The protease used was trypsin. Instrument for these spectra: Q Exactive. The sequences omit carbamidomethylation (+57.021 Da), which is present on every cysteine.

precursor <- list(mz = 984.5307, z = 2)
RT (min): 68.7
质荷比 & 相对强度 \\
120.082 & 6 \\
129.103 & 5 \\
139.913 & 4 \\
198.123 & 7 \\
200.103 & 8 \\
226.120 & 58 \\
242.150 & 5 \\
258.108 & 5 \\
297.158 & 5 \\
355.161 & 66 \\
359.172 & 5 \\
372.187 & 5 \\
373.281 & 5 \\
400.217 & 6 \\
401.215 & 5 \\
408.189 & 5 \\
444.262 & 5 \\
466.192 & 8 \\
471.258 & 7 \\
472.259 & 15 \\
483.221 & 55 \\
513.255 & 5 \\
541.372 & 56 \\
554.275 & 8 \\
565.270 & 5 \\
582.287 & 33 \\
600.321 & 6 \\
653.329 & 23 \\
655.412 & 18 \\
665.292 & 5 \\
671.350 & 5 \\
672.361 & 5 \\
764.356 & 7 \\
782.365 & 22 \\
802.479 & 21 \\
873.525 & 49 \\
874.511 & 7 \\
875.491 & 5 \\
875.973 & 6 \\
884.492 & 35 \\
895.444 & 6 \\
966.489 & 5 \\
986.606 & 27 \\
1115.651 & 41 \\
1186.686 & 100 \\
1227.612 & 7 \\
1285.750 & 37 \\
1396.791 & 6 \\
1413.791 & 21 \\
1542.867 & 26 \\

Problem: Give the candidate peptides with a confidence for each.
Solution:
* EAPQEQVAELAFNPALLK | confident

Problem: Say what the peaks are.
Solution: 120.082 imm(F), 129.103 y1-18, 198.123 int(PQ-28), 226.120 int(PQ), 258.108 int(QE), 297.158 int(APQ), 355.161 int(PQE), 359.172 int(FNP), 373.281 y3, 408.189 b4-18, 483.221 int(PQEQ), 541.372 y5, 582.287 int(PQEQV), 653.329 int(PQEQVA), 655.412 y6, 665.292 b6-18, 764.356 b7-18, 782.365 b7, 802.479 y7, 873.525 y8, 875.491 y16-18(2+), 875.973 y16-17(2+), 884.492 y16(2+), 986.606 y9, 1115.651 y10, 1186.686 y11, 1285.750 y12, 1396.791 y13-17, 1413.791 y13, 1542.867 y14

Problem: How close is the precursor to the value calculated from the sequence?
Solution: The mass error is +5.3 ppm, as the calculated m/z is 984.5255.

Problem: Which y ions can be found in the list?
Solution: y3, y5, y6, y7, y8, y9, y10, y11, y12, y13, y14 and y16.